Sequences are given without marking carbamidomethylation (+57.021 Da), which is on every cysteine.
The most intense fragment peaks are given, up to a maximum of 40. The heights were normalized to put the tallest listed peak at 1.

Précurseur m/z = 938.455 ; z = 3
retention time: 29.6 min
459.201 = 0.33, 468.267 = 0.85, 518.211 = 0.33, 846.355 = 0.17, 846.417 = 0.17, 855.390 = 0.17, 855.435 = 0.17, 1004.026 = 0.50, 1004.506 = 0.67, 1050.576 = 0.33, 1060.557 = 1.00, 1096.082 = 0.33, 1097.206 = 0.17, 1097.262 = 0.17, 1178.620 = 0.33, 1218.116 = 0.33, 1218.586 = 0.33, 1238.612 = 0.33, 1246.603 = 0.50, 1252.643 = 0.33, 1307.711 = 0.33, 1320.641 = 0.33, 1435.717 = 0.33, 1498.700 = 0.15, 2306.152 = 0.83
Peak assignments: 459.20 -> internal ANLC, 468.27 -> y4, 846.42 -> y15-NH3++, 1004.03 -> y18++, 1050.58 -> y10, 1060.56 -> y19++, 1096.08 -> y20++, 1178.62 -> y11, 1218.12 -> y22++, 1246.60 -> y23++, 1435.72 -> y13, 2306.15 -> y21
Proposed peptide: SSFGEDALANLCIEQQSDGPIIGHVR 90%
PTMs: only the fixed ones | Molecular formula: C119H189N35O42S | Calculated mass: 2812.3450 Da | Precursor neutral mass: 2812.343 Da | Order not shown by the fragments: S1-F3, A9-I13, E14-Q15, S17-I22, G23-R26

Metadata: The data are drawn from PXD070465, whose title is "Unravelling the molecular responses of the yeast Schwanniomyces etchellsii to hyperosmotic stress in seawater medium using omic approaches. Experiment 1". The sample: organism: Schwanniomyces etchellsii; strain: CECT 11406; material: yeast cells. Digestion enzyme: trypsin. The experiment used TripleTOF 6600+ as its mass spectrometer.